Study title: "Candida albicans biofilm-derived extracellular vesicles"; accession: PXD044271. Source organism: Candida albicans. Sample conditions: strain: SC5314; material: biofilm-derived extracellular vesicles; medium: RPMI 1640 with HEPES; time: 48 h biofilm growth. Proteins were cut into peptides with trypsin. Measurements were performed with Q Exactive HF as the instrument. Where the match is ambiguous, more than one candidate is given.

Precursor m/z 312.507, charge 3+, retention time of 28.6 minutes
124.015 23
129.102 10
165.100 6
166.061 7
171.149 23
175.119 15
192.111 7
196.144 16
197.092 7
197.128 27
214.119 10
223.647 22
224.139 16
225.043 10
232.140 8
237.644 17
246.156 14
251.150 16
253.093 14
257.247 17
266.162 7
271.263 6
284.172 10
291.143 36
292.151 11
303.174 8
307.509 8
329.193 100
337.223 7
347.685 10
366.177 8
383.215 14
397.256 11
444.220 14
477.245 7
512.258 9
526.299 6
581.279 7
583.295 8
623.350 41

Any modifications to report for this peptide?
No, none to report.

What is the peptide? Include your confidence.
#1 QIIHDPGR, 0.99

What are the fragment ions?
329.193 y3, 291.143 y5^2, 237.644 b4-H2O^2, 224.139 b2-H2O, 175.119 y1, 444.220 y4, 347.685 y6^2, 366.177 int(IHD), 232.140 y2, 337.223 b3-H2O, 581.279 y5, 165.100 y3^2